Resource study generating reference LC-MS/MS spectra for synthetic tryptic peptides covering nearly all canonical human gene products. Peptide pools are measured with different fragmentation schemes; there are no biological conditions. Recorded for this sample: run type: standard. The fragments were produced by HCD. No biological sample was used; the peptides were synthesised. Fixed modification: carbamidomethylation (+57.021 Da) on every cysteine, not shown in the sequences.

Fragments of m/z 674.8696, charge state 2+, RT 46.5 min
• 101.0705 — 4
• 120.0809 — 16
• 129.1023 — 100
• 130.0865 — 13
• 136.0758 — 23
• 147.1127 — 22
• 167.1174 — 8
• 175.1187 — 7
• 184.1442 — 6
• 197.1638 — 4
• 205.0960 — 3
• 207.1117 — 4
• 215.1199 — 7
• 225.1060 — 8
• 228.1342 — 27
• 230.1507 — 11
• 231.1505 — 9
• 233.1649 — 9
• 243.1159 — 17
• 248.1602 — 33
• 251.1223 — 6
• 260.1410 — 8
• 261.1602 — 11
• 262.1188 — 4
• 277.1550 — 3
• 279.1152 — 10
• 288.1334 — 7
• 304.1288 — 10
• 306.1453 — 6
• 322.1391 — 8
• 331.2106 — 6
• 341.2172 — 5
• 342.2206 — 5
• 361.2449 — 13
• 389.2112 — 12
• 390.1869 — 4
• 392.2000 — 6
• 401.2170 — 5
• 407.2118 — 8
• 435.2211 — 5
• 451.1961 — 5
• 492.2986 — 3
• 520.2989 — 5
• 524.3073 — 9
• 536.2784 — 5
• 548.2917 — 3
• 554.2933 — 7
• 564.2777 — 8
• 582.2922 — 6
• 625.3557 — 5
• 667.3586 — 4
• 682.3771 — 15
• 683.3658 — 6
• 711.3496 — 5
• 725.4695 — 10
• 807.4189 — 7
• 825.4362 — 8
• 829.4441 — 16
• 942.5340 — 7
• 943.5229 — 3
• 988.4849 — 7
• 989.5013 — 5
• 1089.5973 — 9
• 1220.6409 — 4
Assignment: KMFLFGTYLTK
ID confidence: 0.99
Also possible: none close
Modifications: none; Monoisotopic mass: 1347.7261 Da; Bond coverage: 10 of 10; Measured neutral mass: 1347.725 Da
Peak annotations:
120.0809	immonium F
129.1023	y1-H2O+
130.0865	y1-NH3+
136.0758	immonium Y
147.1127	y1+
205.0960	internal-FG
230.1507	y2-H2O+
233.1649	internal-FL-CO
243.1159	b2-NH3+
248.1602	y2+
251.1223	internal-MF-CO
260.1410	b2+
261.1602	internal-FL
277.1550	internal-YL
279.1152	internal-MF
288.1334	internal-FGT-H2O
304.1288	internal-GTY-H2O
306.1453	internal-FGT
322.1391	internal-GTY
361.2449	y3+
390.1869	b3-NH3+
392.2000	internal-MFL
407.2118	b3+
435.2211	internal-GTYL
492.2986	a4+
520.2989	b4+
524.3073	y4+
625.3557	y5+
667.3586	b5+
682.3771	y6+
807.4189	b7-H2O+
825.4362	b7+
829.4441	y7+
942.5340	y8+
1089.5973	y9+
1220.6409	y10+